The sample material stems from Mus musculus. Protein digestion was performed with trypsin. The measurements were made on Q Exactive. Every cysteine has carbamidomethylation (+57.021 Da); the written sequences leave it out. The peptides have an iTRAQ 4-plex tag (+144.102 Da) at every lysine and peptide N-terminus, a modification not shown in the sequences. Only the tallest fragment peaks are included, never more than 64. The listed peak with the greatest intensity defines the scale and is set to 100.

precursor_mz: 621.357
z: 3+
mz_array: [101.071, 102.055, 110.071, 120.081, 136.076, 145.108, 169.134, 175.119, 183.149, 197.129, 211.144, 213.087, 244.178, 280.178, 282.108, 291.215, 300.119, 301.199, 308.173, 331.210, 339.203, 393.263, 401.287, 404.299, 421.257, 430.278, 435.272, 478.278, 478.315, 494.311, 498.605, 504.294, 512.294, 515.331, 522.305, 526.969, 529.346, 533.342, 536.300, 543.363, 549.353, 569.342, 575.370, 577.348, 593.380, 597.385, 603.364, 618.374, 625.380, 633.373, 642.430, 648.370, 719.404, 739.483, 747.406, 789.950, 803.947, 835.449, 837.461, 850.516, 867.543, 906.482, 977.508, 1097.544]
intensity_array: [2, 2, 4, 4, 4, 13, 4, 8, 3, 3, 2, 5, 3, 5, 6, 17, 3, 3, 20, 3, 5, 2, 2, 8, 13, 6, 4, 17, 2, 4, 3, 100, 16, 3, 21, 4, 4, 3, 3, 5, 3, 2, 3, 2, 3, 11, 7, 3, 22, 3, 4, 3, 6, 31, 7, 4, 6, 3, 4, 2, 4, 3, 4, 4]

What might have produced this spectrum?
VGPNLPDSAQPLQLLR [very high]

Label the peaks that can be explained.
175.119 y1, 401.287 y3, 529.346 y4, 642.430 y5, 739.483 y6, 867.543 y7, 244.178 b1, 301.199 b2, 512.294 b4, 625.380 b5, 837.461 b7, 850.516 y7-NH3, 906.482 b8-H2O, 597.385 a5, 183.149 LP-CO internal, 211.144 LP internal, 213.087 PD internal, 282.108 PDS-H2O internal, 300.119 PDS internal, 339.203 QPL internal, 101.071 immonium Q, 145.108 intact tag

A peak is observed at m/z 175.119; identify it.
Peak m/z 175.119 -> y1: the last residue (R), charge 1+.